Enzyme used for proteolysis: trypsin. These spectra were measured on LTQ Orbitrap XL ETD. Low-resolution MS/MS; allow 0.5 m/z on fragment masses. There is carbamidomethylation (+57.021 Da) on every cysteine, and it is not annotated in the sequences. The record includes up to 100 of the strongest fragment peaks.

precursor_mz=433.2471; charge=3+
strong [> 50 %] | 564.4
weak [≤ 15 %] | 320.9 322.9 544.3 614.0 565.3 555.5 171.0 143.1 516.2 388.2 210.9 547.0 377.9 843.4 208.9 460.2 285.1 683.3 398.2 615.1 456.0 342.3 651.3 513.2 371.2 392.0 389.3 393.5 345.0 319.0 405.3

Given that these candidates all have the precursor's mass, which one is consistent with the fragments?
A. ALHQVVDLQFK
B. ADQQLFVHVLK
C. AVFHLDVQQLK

Candidate C, AVFHLDVQQLK. Tally of matched b and y ions: 1 for A, 1 for B and 12 for C.

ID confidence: 99%
Fragment ions: 388.2 = y3; 516.2 = y4; 843.4 = y7; 564.4 = y9(2+); 614.0 = y10(2+); 171.0 = b2; 555.5 = y9-H2O(2+); 143.1 = a2; 389.3 = y3 isotope